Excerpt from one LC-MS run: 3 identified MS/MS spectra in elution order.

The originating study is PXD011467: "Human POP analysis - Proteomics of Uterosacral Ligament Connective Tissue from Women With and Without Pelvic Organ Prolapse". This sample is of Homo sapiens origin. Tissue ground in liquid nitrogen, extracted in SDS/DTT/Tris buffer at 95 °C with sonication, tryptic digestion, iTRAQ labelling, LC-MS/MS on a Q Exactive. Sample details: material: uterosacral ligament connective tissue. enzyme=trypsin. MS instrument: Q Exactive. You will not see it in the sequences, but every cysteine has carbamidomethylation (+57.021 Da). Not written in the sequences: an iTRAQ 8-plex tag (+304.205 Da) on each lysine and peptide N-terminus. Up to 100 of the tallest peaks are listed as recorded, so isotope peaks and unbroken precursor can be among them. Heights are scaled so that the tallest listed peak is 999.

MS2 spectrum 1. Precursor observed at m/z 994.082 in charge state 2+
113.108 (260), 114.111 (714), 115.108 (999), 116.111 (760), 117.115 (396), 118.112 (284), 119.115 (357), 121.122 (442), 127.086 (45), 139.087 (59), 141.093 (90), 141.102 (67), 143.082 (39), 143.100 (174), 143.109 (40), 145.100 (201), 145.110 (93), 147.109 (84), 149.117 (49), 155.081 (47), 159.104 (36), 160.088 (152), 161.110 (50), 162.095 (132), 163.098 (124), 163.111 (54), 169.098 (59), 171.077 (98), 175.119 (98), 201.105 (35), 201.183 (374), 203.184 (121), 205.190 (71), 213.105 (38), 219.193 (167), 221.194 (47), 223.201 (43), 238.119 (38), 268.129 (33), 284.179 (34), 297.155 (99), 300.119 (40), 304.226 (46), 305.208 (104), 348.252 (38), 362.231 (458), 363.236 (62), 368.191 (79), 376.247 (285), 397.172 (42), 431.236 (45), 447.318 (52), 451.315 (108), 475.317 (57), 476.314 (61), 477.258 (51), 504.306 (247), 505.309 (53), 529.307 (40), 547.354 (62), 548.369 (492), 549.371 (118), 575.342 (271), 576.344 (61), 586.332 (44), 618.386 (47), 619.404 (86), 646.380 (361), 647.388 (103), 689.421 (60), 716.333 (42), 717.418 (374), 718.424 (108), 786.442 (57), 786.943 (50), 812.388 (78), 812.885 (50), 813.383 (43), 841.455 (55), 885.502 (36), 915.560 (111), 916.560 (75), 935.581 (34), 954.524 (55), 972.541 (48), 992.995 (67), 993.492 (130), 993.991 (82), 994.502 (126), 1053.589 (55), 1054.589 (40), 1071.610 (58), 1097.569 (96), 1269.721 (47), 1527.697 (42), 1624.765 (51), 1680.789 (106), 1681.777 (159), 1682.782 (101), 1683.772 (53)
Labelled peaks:
ion	m/z
y1+	451.315
y2+	548.369
y3+	619.404
y6+	915.560
y10+	1269.721
b1+	376.247
b2+	504.306
b3+	575.342
b4+	646.380
b5+	717.418
b7+	885.502
b8+	972.541
b9+	1071.610
b8-H2O+	954.524
b9-H2O+	1053.589
a1+	348.252
a2+	476.314
a3+	547.354
a4+	618.386
a5+	689.421
internal-PAQ	297.155
internal-PAQA	368.191
tag reporter	113.108
tag reporter	114.111
tag reporter	115.108
tag reporter	116.111
tag reporter	117.115
tag reporter	118.112
tag reporter	119.115
tag reporter	121.122
b2+ 13C	505.309
y2+ 13C	549.371
b3+ 13C	576.344
b4+ 13C	647.388
b5+ 13C	718.424
y6+ 13C	916.560
b9-H2O+ 13C	1054.589
First choice: AQAAAPASVPAQAPK as its M+1 isotope
Confidence: 99%
Formula: C74[13C]14H148N24[15N]2O25 | Species: Homo sapiens | Precursor neutral mass: 1986.149 Da (M+1 peak)

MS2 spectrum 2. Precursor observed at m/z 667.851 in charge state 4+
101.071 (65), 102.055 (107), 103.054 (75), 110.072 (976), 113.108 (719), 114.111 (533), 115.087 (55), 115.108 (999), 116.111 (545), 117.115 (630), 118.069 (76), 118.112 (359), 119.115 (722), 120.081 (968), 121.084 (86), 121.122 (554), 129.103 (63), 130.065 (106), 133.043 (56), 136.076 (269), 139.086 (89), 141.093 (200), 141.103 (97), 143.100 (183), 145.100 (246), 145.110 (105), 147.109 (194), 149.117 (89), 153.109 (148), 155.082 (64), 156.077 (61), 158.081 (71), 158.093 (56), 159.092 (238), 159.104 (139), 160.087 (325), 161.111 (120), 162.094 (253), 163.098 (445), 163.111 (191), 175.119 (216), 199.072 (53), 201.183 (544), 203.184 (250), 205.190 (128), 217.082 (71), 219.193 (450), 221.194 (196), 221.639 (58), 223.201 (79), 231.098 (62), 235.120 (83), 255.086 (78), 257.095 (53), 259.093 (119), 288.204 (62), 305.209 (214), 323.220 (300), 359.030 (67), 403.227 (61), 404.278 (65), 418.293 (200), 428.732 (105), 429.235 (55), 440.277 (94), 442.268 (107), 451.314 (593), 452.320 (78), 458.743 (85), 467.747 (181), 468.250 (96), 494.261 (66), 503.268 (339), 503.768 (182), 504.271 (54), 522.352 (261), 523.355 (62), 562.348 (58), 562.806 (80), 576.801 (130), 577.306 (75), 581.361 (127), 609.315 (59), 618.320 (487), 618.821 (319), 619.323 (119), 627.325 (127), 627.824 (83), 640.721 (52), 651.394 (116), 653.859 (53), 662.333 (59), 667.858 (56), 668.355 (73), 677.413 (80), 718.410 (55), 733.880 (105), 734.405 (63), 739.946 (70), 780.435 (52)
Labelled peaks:
ion	m/z
y1+	451.314
y2+	522.352
y3+	651.394
y4+	780.435
b1+	418.293
b2+	581.361
b3+	718.410
b4++	403.227
b5++	467.747
b6++	503.268
b7++	576.801
b8++	627.325
b10++	733.880
b5-H2O++	458.743
b6-H2O++	494.261
b8-H2O++	618.320
E immonium	102.055
H immonium	110.072
Y immonium	136.076
whole tag	305.209
tag reporter	113.108
tag reporter	114.111
tag reporter	115.108
tag reporter	116.111
tag reporter	117.115
tag reporter	118.112
tag reporter	119.115
tag reporter	121.122
y1+ 13C	452.320
b5++ 13C	468.250
b6++ 13C	503.768
b6++ 13C2	504.271
y2+ 13C	523.355
b7++ 13C	577.306
b8-H2O++ 13C	618.821
b8-H2O++ 13C2	619.323
b8++ 13C	627.824
First choice: LYHSEAFTVNFGDTEEAK as its M+2 isotope
Confidence: 90%
Formula: C106[13C]14H180N28[15N]2O38 | Species: Homo sapiens | Precursor neutral mass: 2667.375 Da (M+2 peak)

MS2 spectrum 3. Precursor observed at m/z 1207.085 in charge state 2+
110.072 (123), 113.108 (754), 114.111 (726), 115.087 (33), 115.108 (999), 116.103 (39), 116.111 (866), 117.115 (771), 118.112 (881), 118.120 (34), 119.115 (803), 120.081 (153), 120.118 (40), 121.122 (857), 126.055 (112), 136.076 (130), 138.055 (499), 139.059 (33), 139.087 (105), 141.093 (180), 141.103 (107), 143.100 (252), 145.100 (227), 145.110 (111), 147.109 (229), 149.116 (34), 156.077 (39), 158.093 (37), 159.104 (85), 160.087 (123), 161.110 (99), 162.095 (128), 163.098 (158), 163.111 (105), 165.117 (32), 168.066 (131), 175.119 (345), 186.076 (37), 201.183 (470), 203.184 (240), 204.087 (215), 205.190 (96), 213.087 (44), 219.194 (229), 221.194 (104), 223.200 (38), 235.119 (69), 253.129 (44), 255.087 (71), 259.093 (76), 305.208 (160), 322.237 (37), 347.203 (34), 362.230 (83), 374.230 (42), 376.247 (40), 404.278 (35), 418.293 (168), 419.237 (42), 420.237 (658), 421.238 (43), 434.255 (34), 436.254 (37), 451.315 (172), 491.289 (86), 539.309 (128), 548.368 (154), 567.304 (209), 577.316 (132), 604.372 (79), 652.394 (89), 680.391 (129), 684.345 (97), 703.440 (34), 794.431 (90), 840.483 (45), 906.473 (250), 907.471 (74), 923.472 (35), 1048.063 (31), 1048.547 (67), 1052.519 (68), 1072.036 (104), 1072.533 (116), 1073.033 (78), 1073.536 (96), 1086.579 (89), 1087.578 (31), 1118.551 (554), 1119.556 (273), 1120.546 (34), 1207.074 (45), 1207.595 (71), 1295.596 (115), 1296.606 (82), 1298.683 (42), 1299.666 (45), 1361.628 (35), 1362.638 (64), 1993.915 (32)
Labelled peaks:
ion	m/z
y1+	175.119
y3+	347.203
y5+	577.316
y8+	906.473
y10+	1118.551
y13+	1361.628
y18+	1993.915
b1+	420.237
b2+	567.304
b3+	680.391
b4+	794.431
b5+	923.472
b6+	1052.519
b9+	1295.596
y1-NH3+	158.093
a2+	539.309
a3+	652.394
parent++	1207.074
tag reporter	113.108
tag reporter	114.111
tag reporter	115.108
tag reporter	116.103
tag reporter	116.111
tag reporter	117.115
tag reporter	118.112
tag reporter	118.120
tag reporter	119.115
tag reporter	120.118
tag reporter	121.122
b1+ 13C	421.238
y8+ 13C	907.471
y10+ 13C	1119.556
b9+ 13C	1296.606
First choice: DFLNQ[+0.9840]EGADPDSIEMVATR
Confidence: 90%
Formula: C95[13C]7H161N26[15N]O38S | Species: Homo sapiens | Precursor neutral mass: 2412.155 Da